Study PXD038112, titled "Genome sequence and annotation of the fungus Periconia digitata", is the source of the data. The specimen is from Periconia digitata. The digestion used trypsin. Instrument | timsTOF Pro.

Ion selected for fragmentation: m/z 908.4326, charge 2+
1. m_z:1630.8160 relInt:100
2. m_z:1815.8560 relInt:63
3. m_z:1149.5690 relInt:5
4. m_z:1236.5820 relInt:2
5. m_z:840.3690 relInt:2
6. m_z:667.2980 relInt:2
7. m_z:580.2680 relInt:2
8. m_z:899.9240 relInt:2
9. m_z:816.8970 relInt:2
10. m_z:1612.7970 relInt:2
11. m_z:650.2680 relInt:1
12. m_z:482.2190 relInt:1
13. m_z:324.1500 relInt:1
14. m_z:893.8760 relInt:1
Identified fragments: {"y8+": 840.37, "y11+": 1149.57, "b6+": 580.27, "b7+": 667.30, "b7-NH3+": 650.27, "precursor-NH3++": 899.92, "precursor+": 1815.86, "internal PPE": 324.15, "internal PPEAS": 482.22}
Call: ANPPEASPVLSGDDATFK (prob. 60%)
Precursor neutral mass: 1814.851 Da